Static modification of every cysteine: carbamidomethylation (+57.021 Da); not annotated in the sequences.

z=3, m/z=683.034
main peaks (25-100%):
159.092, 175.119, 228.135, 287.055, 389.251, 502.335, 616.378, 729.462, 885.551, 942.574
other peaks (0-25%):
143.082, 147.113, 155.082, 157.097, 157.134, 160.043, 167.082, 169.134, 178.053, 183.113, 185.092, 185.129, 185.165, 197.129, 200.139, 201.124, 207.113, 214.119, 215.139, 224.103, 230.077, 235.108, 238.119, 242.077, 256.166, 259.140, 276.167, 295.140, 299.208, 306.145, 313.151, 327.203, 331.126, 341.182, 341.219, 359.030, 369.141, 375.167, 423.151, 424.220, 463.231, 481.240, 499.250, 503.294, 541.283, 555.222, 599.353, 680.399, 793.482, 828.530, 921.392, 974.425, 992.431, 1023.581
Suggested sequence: GPSASVYGSDAIGGVINIITR (confident)
Mods: none; Formula: C89H147N25O30; Calculated mass: 2046.0746 Da; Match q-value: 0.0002
Peak labels: 175.119 -> y1, 276.167 -> y2, 389.251 -> y3, 502.335 -> y4, 616.378 -> y5, 729.462 -> y6, 828.530 -> y7, 885.551 -> y8, 942.574 -> y9, 155.082 -> b2, 313.151 -> b4, 499.250 -> b6, 921.392 -> b10, 992.431 -> b11, 259.140 -> y2-NH3, 599.353 -> y5-NH3, 224.103 -> b3-H2O, 295.140 -> b4-H2O, 481.240 -> b6-H2O, 974.425 -> b11-H2O, 214.119 -> a3, 157.097 -> GV internal, 157.134 -> AI-CO internal, 167.082 -> PS-H2O internal, 185.092 -> PS internal, 185.129 -> AI internal, 197.129 -> IT-H2O internal, 200.139 -> IN-CO internal, 215.139 -> IT internal, 228.135 -> IN internal, 327.203 -> VIN internal, 331.126 -> GSDA internal, 341.219 -> INI internal, 423.151 -> YGSD internal

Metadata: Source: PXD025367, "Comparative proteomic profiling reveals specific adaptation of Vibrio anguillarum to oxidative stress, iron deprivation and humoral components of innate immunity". Taxonomy: Vibrio anguillarum. Enzyme used for proteolysis: trypsin. Which instrument and fragmentation? Q Exactive and HCD.